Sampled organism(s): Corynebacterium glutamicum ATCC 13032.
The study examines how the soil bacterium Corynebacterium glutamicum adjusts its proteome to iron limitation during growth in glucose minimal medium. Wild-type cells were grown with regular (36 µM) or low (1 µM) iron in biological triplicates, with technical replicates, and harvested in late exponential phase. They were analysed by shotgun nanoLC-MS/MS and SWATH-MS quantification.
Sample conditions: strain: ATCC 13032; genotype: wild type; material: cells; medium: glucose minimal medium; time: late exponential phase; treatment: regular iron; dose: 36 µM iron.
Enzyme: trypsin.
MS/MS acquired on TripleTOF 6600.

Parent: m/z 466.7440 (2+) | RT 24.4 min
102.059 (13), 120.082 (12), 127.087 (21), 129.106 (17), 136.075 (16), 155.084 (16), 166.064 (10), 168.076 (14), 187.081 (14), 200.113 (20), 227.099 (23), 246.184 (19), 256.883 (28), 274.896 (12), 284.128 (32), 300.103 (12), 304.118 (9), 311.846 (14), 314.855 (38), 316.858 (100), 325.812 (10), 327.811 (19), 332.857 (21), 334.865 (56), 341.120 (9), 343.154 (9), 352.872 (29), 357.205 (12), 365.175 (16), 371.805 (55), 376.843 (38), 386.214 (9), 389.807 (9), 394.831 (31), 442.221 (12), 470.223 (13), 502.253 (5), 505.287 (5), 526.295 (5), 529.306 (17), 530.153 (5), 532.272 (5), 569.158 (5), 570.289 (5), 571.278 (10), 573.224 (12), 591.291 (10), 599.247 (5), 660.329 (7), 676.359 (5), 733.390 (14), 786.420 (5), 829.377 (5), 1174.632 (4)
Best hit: AQGFGPEVK (very likely)
PTMs: none; Formula: C42H65N11O13; Calculated mass: 931.4763 Da; Cleavages seen: 4 of 8; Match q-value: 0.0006; Organism: Corynebacterium glutamicum; Residues whose order the peaks leave open: A1-Q2, G5-E7, V8-K9
Marked peaks:
246.184: y2
529.306: y5
676.359: y6
733.390: y7
120.082: imm(F)